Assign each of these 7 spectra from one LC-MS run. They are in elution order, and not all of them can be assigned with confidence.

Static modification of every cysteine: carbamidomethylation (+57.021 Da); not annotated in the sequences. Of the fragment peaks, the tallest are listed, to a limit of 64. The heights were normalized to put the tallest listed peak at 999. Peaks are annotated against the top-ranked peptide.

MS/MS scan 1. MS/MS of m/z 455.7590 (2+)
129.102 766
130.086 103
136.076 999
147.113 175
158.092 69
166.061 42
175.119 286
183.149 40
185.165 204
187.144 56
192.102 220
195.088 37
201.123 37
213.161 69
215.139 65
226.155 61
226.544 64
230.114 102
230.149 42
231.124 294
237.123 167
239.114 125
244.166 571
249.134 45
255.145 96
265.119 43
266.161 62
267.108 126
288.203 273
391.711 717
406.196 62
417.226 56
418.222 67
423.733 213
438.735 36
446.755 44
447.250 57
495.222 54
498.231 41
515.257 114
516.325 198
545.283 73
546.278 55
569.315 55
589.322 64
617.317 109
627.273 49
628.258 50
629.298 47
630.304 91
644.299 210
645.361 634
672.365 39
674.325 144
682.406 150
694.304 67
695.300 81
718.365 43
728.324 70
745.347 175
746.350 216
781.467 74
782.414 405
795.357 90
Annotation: y1 +R at 175.119; y2 +L at 288.203; y5 +EVE at 645.361; y6 +H at 782.414; y6²⁺ at 391.711; b2 +KH at 266.161; y1-NH3 at 158.092; b2-NH3 at 249.134; prec-H2O²⁺ at 446.755; prec-NH3²⁺ at 447.250; HEVE internal at 495.222
Sequence: KHEVELR
ID confidence: speculative
Neutral mass: 909.503 Da

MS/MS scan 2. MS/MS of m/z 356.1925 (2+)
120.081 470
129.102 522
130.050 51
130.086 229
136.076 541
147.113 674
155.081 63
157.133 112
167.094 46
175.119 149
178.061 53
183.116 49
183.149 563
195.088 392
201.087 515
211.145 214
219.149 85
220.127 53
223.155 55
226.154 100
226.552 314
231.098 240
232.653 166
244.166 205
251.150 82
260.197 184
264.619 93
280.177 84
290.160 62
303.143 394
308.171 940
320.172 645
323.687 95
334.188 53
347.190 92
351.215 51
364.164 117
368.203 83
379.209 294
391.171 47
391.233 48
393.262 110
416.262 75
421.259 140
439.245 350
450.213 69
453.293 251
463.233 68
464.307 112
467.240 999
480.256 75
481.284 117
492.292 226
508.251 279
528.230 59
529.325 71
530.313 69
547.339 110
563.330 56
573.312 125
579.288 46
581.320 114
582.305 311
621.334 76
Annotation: no assignments
Sequence: no reliable match
Neutral mass: 710.370 Da

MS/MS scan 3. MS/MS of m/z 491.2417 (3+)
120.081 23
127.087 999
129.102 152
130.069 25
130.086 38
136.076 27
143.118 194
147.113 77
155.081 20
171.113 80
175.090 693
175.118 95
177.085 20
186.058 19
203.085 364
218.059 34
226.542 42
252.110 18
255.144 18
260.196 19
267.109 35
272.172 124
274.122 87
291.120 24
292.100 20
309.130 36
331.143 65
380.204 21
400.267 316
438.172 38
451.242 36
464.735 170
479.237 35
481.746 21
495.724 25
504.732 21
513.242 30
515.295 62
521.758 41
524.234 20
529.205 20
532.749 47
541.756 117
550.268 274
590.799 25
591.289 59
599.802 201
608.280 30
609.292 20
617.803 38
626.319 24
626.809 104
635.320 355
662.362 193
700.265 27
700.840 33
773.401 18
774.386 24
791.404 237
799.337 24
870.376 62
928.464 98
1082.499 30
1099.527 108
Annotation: no assignments
Sequence: no peptide assigned
Neutral mass: 1470.703 Da

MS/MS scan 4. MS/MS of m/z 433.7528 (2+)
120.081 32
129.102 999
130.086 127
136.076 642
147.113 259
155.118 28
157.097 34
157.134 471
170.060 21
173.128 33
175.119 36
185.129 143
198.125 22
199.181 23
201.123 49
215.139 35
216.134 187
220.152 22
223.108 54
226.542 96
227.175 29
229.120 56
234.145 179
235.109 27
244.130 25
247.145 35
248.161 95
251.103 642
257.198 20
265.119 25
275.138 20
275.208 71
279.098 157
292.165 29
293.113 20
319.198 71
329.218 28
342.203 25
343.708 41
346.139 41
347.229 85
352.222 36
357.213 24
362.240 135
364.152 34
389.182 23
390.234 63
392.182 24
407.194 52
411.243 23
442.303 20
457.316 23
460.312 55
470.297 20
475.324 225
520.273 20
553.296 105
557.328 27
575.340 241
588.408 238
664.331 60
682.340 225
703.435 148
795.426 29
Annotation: y1 +K at 147.113; y2 +S at 234.145; y3 +L at 347.229; y4 +I at 460.312; y5 +D at 575.340; y6 +K at 703.435; y6²⁺ at 352.222; b2 +YK at 292.165; b3 +D at 407.194; b4 +I at 520.273; y1-H2O at 129.102; y1-NH3 at 130.086; y2-H2O at 216.134; y3-H2O at 329.218; y4-H2O at 442.303; y5-H2O at 557.328; y6-NH3²⁺ at 343.708; b2-NH3 at 275.138; b3-H2O at 389.182; DIL internal at 342.203; KDI internal at 357.213; KDIL internal at 470.297; imm Y at 136.076
Sequence: YKDILSK
ID confidence: good
Molecular formula: C40H67N9O12 | Share of listed intensity explained: 48% | Neutral mass: 865.491 Da
Probably co-isolated: ALEYAATK, 2+, precursor 433.73. Ions: b2 at 185.129; y2 at 248.161; y3 at 319.198; y4 at 390.234; y5 at 553.296; y6 at 682.340; y7 at 795.426

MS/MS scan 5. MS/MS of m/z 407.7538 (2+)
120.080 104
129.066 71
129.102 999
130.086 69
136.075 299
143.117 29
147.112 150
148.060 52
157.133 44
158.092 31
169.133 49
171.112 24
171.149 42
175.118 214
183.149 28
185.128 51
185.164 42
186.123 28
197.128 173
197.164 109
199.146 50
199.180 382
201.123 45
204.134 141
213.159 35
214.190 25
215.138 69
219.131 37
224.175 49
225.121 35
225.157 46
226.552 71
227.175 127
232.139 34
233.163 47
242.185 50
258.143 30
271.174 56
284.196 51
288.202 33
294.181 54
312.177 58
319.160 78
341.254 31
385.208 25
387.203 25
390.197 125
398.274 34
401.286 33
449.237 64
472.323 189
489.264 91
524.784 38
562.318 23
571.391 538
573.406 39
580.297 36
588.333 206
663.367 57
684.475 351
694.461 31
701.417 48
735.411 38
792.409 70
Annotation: y1 +K at 147.112; y2 +G at 204.134; y3 +D at 319.160; y4 +A at 390.197; y5 +V at 489.264; y6 +V at 588.333; y7 +I at 701.417; b2 +II at 227.175; y1-H2O at 129.102; y1-NH3 at 130.086; y2-H2O at 186.123; a2 at 199.180; VVAD internal at 385.208
Sequence: IIVVADGK
ID confidence: firm
Molecular formula: C37H67N9O11 | Share of listed intensity explained: 39% | Neutral mass: 813.493 Da

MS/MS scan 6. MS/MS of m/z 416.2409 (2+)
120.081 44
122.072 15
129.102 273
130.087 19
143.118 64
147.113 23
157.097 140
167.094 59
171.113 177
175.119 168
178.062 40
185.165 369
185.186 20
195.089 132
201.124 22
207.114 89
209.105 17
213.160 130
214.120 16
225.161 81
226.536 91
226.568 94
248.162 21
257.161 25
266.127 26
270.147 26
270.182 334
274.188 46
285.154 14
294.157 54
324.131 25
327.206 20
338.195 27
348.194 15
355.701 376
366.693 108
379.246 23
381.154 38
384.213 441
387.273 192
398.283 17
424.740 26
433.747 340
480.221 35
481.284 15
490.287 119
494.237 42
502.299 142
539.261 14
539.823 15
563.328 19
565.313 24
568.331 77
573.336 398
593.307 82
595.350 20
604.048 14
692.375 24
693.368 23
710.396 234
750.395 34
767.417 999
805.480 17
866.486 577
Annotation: no assignments
Sequence: not identified
Neutral mass: 830.467 Da
Some peaks fit a peptide that may have been co-isolated: IGVIVGHADIVR, 3+, precursor 416.92. Ions: b2 at 171.113; y1 at 175.119; b3 at 270.182; y2 at 274.188; y3 at 387.273; y4 at 502.299; y5 at 573.336; y6 at 710.396; y7 at 767.417; y8 at 866.486

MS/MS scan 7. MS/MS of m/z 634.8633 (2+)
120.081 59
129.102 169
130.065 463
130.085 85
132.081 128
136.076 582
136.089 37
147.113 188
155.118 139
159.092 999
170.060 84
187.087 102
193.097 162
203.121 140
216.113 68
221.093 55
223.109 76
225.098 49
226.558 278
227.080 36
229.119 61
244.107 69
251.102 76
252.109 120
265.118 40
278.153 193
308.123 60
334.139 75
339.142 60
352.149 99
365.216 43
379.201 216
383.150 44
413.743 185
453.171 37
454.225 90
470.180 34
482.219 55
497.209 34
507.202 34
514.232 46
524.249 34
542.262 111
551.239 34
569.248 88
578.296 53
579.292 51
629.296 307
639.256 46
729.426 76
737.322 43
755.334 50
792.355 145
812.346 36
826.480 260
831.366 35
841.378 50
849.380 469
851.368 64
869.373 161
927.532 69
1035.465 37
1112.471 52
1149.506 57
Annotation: y7 at 729.426; y7²⁺ at 365.216; y8 +P at 826.480; y8²⁺ at 413.743; y9 +T at 927.532; b2 +ID at 229.119
Sequence: IDITPPTVVTGR
ID confidence: tentative
Neutral mass: 1267.712 Da
Probably co-isolated: VMNHSWGGWGYSYTMK, 3+, precursor 635.28. Ions: y1 at 147.113; y2 at 278.153; y3 at 379.201; b4 at 482.219; y4 at 542.262; b5 at 569.248; y5 at 629.296; b6 at 755.334; y6 at 792.355; y7 at 849.380; b8 at 869.373; y8 at 1035.465; b10 at 1112.471; y10 at 1149.506

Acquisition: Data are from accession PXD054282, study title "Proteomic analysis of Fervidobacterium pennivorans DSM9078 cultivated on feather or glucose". Sample source (organism): Fervidobacterium pennivorans DSM 9078. Experimental condition: strain: DSM 9078; genome: CP003260. Digestion: trypsin. Instrument used: Orbitrap Exploris 480.